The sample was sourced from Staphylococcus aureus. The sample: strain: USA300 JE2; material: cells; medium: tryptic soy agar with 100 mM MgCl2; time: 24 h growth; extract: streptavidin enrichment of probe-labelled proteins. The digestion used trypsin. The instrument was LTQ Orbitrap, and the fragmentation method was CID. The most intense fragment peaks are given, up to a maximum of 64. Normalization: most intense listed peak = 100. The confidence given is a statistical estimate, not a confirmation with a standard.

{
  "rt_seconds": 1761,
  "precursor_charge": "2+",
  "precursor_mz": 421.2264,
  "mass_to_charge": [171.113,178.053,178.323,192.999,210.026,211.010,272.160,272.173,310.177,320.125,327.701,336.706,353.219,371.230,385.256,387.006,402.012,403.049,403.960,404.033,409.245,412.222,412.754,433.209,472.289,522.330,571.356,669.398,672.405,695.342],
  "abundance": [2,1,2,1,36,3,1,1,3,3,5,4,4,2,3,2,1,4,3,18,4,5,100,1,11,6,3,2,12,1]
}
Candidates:
* DGFIVYK (fairly confident, 90%)
Chemical formula: C41H60N8O11 | Precursor error: +0.1 ppm | Explained intensity: 10% | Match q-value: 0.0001 | Measured neutral mass: 840.438 Da | Residues whose order the peaks leave open: D1-G2
Ion assignments:
310.18	y2
320.13	b3
409.25	y3
412.22	prec-H2O^2
433.21	b4
522.33	y4
669.40	y5
695.34	b6